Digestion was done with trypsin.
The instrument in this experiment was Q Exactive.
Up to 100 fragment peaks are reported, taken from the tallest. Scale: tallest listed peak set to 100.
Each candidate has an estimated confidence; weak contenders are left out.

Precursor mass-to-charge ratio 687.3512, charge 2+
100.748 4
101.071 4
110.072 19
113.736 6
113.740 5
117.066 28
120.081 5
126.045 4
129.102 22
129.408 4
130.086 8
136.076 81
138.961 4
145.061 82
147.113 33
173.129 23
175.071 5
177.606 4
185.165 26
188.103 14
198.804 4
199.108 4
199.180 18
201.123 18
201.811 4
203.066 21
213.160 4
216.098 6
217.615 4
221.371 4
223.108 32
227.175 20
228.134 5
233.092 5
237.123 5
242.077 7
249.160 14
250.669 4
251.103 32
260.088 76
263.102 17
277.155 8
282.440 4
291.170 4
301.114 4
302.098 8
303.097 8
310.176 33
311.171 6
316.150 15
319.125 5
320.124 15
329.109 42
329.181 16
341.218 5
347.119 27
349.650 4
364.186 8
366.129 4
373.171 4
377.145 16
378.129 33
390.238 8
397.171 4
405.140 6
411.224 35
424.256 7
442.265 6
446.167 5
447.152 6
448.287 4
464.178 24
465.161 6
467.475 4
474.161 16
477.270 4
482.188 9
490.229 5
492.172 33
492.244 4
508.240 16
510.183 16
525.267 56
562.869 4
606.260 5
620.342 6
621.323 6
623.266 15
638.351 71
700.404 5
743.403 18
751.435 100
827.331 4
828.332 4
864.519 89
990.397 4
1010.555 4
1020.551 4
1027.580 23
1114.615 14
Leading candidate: SGDSYIILNTYK
P(correct): 99%
Mods: none
Calculated monoisotopic mass: 1372.6874 Da
Intensity explained: 74%
Measured neutral mass: 1372.688 Da
Order taken from the database: S1-G2
Fragment assignments:
  117.066 a(2)
  129.102 y(1)-18
  130.086 y(1)-17
  136.076 imm. Y
  145.061 b(2)
  147.113 y(1)
  175.071 internal DS-28
  188.103 internal NT-28
  199.180 internal II-28
  203.066 internal DS
  216.098 internal NT
  223.108 internal SY-28
  227.175 internal II
  228.134 internal LN
  233.092 internal SY-18
  242.077 b(3)-18
  249.160 internal YI-28
  251.103 internal SY
  260.088 b(3)
  277.155 internal YI
  310.176 y(2)
  311.171 internal LNT-18
  319.125 a(4)
  329.109 b(4)-18
  329.181 internal LNT
  341.218 internal ILN
  347.119 b(4)
  364.186 internal SYI
  366.129 internal DSY
  390.238 internal YII
  411.224 y(3)
  442.265 internal ILNT
  477.270 internal SYII
  482.188 a(5)
  492.172 b(5)-18
  492.244 internal LNTY
  508.240 y(4)-17
  510.183 b(5)
  525.267 y(4)
  620.342 y(5)-18
  621.323 y(5)-17
  623.266 b(6)
  638.351 y(5)
  751.435 y(6)
  864.519 y(7)
  1010.555 y(8)-17
  1027.580 y(8)
  1114.615 y(9)